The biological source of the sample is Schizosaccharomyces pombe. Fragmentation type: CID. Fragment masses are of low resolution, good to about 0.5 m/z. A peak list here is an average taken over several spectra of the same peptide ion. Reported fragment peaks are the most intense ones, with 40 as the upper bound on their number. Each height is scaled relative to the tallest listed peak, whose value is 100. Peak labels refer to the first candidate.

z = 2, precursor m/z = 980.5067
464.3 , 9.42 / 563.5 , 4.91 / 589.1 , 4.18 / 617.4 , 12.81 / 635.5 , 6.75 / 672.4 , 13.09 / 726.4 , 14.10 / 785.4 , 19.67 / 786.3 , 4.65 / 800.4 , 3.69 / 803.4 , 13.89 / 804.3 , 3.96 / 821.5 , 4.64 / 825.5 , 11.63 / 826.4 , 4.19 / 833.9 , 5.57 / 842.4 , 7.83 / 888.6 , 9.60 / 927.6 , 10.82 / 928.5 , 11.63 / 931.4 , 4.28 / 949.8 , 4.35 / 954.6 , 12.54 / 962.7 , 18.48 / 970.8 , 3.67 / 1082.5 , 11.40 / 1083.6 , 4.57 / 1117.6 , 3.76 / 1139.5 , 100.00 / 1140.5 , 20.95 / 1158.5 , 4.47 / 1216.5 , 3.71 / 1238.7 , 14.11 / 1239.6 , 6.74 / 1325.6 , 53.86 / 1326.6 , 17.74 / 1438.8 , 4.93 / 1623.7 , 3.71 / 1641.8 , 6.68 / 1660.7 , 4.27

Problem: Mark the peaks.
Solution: y(10) 1139.5, y(12) 1325.6, y(10) isotope 1140.5, y(12) isotope 1326.6, y(11) 1238.7, y(6) 726.4, b(8)-H2O 803.4, b(6)-H2O 617.4, y(8) 954.6, y(7) 825.5, y(9) 1082.5, y(4) 464.3, y(16)²⁺ 842.4, b(6) 635.5, y(11) isotope 1239.6, b(15)-H2O 1641.8, y(13) 1438.8, y(5) 563.5, b(8) 821.5, y(9) isotope 1083.6, y(7) isotope 826.4, b(8)-H2O isotope 804.3, b(11)-H2O 1117.6, b(12)-H2O 1216.5

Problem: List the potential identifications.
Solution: IYSGTISVGQEVYVYGPK
Match confidence: confident

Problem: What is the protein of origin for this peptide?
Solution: Ribosome assembly protein 1 (ria1, O74945), residues 474 to 491.